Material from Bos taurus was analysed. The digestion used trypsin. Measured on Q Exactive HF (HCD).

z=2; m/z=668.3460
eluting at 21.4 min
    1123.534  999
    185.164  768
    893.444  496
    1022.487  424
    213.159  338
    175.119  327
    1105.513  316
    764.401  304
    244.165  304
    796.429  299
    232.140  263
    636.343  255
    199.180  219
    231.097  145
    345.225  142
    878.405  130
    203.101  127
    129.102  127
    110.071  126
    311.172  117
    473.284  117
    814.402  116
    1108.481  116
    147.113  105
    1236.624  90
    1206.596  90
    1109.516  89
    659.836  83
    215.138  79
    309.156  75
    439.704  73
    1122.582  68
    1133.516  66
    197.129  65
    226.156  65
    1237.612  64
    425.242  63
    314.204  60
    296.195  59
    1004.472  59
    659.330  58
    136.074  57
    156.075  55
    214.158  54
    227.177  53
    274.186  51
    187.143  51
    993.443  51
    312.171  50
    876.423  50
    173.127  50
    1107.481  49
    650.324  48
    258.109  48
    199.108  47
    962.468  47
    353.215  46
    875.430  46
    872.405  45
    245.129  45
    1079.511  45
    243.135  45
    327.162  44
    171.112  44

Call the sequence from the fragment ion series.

With a charge of 2+, the precursor at m/z 668.3460 amounts to 1334.677 Da as a neutral molecule.

y-ion ladder, read starting at the C-terminus, from H2O plus a proton (19.018):
y1 175.119: +156.101 = R
y2 274.186: +99.067 = V
y3 345.225: +71.039 = A
y4 473.284: +128.059 = Q
y5 636.343: +163.059 = Y
y6 764.401: +128.058 = Q
y7 893.444: +129.043 = E
y8 1022.487: +129.043 = E
y9 1123.534: +101.047 = T
y10 1236.624: +113.090 = L/I
Last y -> MH+ (whole peptide): 99.06 = V

b ions: N-terminus first, starting mass one proton (1.007):
b2 213.159: +212.152 = a gap (could be L/I + V, in either order)
b3 314.204: +101.045 = T

VLTEEQYQAVR is the matched peptide, and its calculated mass is 1334.683 Da. The masses do not tell L from I, so that choice is not read from the ladders.

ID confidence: almost certain, 99%
Peaks accounted for:
175.119,y1 +R
274.186,y2 +V
345.225,y3 +A
473.284,y4 +Q
636.343,y5 +Y
764.401,y6 +Q
893.444,y7 +E
1022.487,y8 +E
1123.534,y9 +T
1236.624,y10 +L
213.159,b2 +VL
314.204,b3 +T
875.430,y7-H2O
876.423,y7-NH3
1004.472,y8-H2O
1105.513,y9-H2O
296.195,b3-H2O
425.242,b4-H2O
185.164,a2
659.836,precursor-NH3²⁺
171.112,internal AV
187.143,internal LT-CO
197.129,internal LT-H2O
203.101,internal TE-CO
215.138,internal LT
231.097,internal TE
258.109,internal EQ
136.074,immonium Y